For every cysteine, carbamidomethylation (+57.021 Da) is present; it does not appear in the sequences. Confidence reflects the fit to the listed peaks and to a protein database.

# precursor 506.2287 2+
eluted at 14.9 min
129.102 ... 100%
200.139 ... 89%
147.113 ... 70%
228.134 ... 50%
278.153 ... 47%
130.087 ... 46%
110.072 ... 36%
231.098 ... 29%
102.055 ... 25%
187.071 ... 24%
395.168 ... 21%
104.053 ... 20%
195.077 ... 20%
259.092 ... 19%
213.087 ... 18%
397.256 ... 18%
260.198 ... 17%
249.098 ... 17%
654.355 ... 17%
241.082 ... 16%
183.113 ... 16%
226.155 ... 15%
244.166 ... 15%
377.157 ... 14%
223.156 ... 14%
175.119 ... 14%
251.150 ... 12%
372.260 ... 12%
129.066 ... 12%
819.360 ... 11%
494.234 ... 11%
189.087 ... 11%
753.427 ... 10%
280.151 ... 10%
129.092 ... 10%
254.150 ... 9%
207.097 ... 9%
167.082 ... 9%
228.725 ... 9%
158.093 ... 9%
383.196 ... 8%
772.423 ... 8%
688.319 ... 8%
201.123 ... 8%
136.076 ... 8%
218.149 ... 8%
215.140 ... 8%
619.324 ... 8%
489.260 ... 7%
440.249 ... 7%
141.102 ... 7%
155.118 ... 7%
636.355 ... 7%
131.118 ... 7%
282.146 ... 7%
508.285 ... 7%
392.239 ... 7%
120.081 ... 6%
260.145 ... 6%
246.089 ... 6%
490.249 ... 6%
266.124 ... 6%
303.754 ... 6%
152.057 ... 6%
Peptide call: KMEEEM[Oxidation]AK
Est. probability: 90%
Other candidates: KM[Oxidation]EEEMAK 5%
Calculated mass: 1010.4413 Da
Share of listed intensity explained: 37%
Backbone bonds with an ion: 4 of 7
Observed mass: 1010.443 Da
Residues the ladder does not order: K1-M2, E5-M6
Peak labels under the best match: 129.102: y1-18, 200.139: y2-18, 147.113: y1, 130.087: y1-17, 102.055: Imm-E, 104.053: Imm-M, 819.360: y7-64, 494.234: y4, 688.319: y6-64, 201.123: y2-17, 218.149: y2, 260.145: b2

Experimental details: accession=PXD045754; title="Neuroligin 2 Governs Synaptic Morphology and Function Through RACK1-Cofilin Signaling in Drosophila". Taxonomy: Drosophila melanogaster. Sample conditions: extract: affinity pull-down. Proteins were digested with trypsin. Acquisition details: instrument Q Exactive, fragmentation HCD.